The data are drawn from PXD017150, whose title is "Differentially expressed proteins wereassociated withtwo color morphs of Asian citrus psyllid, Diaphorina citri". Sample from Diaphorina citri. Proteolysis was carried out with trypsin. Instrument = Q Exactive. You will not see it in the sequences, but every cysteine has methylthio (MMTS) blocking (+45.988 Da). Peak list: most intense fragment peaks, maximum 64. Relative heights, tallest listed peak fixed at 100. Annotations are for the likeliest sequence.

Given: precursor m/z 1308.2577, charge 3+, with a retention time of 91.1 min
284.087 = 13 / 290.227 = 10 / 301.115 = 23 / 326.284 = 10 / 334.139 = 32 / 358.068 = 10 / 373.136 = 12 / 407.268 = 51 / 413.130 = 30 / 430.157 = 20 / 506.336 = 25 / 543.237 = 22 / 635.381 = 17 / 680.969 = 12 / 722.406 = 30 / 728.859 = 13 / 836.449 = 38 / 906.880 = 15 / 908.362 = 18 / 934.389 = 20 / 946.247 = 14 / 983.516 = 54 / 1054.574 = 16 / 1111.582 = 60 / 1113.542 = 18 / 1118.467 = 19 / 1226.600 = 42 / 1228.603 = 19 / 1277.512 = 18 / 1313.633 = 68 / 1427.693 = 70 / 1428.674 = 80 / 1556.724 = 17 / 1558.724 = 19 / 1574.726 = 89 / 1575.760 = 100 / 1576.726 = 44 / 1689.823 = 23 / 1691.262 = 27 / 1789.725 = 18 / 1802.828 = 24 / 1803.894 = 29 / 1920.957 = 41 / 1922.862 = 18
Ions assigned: 407.268 = y3 | 506.336 = y4 | 635.381 = y5 | 722.406 = y6 | 836.449 = y7 | 983.516 = y8 | 1054.574 = y9 | 1111.582 = y10 | 1226.600 = y11 | 1313.633 = y12 | 1427.693 = y13 | 1574.726 = y14 | 1802.828 = y16 | 301.115 = b3 | 430.157 = b4 | 543.237 = b5 | 1118.467 = b20^2 | 1556.724 = y14-H2O | 284.087 = b3-NH3 | 413.130 = b4-NH3 | 334.139 = int(FAD) | 373.136 = int(NEE)
Peptide call: GNEELSDTLDIDHDYNAFADIFNSDGAFNSEVFLK
ID confidence: 0.99
Matched intensity: 57%; Bonds covered: 17 of 34; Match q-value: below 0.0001; Protein match: LOW QUALITY PROTEIN: apolipophorins-like (LOC103505251, A0A3Q0IJI9); Position in protein: 3028-3062; Protein's organism: Diaphorina citri; Order not shown by the fragments: G1-E3, S6-A19, F33-K35